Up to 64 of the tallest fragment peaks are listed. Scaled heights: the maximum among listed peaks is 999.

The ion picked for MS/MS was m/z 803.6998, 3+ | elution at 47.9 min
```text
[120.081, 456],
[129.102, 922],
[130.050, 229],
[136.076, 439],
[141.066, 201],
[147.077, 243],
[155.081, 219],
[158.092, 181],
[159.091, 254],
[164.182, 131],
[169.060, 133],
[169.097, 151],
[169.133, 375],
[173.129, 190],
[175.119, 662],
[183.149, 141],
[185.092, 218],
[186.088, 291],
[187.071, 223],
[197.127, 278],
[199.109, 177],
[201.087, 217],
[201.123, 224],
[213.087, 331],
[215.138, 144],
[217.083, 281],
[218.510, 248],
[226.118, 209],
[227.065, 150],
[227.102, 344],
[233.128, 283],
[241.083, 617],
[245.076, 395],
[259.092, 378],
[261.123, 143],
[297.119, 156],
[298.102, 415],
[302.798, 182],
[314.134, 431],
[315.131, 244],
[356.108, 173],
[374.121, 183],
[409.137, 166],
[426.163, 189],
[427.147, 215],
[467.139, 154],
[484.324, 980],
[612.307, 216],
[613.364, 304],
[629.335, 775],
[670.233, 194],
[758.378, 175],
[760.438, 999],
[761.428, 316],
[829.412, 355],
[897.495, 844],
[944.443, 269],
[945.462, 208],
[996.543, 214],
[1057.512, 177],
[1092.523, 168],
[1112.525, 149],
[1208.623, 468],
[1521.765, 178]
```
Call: QGEEEDEAPESPDVHFEPVIR
Assignment confidence: confident, 99%
PTMs: none | Elemental formula: C103H153N27O40 | Monoisotopic mass: 2408.0768 Da | Precursor mass error: +0.3 ppm | Bonds covered: 10 of 20 | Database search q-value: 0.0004 | Measured neutral mass: 2408.078 Da | Specificity: one end was not made by the enzyme
Annotated peaks: Imm-F (120.08), a_2 (158.09), b_2-NH3 (169.06), y_1 (175.12), b_2 (186.09), b_3-H2O (297.12), b_3-NH3 (298.10), PES internal (314.13), b_3 (315.13), EED-H2O internal (356.11), EED internal (374.12), b_4-H2O (426.16), b_4-NH3 (427.15), y_4 (484.32), y_5 (613.36), b_6-H2O (670.23), y_6 (760.44), y_7 (897.50), y_8 (996.54), y_19^2 (1112.53), y_10 (1208.62), y_13 (1521.77)

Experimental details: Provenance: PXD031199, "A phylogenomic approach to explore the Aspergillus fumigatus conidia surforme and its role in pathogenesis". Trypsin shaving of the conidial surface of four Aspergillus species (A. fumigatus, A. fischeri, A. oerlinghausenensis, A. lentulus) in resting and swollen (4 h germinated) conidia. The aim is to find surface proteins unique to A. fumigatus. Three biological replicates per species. Conditions of this sample: material: conidial surface peptides (trypsin shaving); medium: potato dextrose agar. Enzyme used for proteolysis: trypsin. Recorded on Q Exactive HF.